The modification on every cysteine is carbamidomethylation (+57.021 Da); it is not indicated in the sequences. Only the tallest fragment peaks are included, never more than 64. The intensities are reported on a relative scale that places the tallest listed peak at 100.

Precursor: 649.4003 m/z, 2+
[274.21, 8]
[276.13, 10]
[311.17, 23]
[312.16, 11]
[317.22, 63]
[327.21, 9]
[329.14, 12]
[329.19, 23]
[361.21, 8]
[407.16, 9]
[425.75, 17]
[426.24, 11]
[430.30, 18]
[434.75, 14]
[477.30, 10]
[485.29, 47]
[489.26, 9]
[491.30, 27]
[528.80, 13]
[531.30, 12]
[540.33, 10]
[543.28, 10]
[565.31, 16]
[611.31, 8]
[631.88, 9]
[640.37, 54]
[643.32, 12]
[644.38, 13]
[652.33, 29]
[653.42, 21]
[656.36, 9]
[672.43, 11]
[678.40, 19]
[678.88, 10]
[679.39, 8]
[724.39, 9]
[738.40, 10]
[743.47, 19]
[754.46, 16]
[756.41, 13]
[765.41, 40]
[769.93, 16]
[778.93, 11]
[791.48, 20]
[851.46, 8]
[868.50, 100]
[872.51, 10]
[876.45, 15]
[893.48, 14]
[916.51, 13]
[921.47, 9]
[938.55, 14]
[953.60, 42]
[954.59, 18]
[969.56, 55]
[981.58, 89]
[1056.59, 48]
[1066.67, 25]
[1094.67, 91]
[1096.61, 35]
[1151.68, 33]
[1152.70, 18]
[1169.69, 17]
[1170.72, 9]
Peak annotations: 317.22 [y3]; 425.75 [b8-H2O++]; 426.24 [b8-NH3++]; 430.30 [y4]; 434.75 [b8++]; 491.30 [b9++]; 540.33 [b5]; 754.46 [b7]; 868.50 [b8]; 981.58 [b9]; 1066.67 [y10-H2O]; 1094.67 [b10]; 1151.68 [b11]
Assignment: GRLNVLTNILGK (near certain, 98%)
Modified residues: none | Molecular formula: C57H104N18O16 | Theoretical neutral mass: 1296.7878 Da | Backbone bonds with an ion: 6 of 11 | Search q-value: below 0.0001 | Observed mass: 1296.786 Da
Likely also present: KMSALLGNTKPGASLSFQLYQDVK (4+), giving 361.21 [y3]; 489.26 [y4]; 531.30 [b5]; 644.38 [b6]; 652.33 [y5]; 765.41 [y6]; 893.48 [y7]

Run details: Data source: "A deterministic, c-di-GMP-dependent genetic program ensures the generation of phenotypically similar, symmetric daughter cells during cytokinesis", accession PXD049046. Sample: Myxococcus xanthus. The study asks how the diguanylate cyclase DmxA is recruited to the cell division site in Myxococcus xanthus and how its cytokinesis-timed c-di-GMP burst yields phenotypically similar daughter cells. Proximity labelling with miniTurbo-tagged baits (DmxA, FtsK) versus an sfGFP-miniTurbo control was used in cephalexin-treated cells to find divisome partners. The digest was prepared with trypsin. The measurements used Orbitrap Exploris 480 as the mass spectrometer and HCD for fragmentation.